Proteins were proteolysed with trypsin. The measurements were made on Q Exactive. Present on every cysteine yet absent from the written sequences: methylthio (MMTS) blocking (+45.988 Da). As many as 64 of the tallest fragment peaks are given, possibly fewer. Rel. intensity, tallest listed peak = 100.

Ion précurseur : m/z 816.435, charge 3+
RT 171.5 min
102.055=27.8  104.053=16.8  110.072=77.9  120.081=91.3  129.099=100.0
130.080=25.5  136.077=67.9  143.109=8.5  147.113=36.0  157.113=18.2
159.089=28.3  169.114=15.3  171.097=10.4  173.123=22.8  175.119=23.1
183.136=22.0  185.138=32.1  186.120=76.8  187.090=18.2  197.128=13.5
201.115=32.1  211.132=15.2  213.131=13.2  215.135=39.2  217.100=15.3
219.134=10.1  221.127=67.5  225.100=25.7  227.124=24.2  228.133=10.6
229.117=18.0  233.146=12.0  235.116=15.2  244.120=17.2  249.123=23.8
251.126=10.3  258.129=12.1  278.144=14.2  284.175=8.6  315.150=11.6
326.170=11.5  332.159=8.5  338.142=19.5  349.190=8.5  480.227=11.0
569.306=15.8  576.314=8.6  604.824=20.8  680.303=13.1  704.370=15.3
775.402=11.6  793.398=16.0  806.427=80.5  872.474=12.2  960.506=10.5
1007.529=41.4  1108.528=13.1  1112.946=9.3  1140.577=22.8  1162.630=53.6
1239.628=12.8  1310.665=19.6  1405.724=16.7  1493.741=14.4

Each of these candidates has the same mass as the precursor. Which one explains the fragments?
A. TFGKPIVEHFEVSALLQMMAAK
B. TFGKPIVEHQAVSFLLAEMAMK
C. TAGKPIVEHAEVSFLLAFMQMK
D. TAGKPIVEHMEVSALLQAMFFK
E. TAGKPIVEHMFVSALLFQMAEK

B, namely TFGKPIVEHQAVSFLLAEMAMK.

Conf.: 99%
Peak assignments:
* 102.055 = imm E
* 104.053 = imm M
* 110.072 = imm H
* 120.081 = imm F
* 147.113 = y1
* 221.127 = a2
* 249.123 = b2
* 332.159 = y3-NH3
* 349.190 = y3
* 480.227 = y4
* 569.306 = b10++
* 576.314 = int PIVEH
* 604.824 = b11++
* 680.303 = y6
* 704.370 = int PIVEHQ
* 793.398 = y7
* 872.474 = b8
* 1007.529 = y18++
* 1140.577 = y10
* 1239.628 = y11
* 1310.665 = y12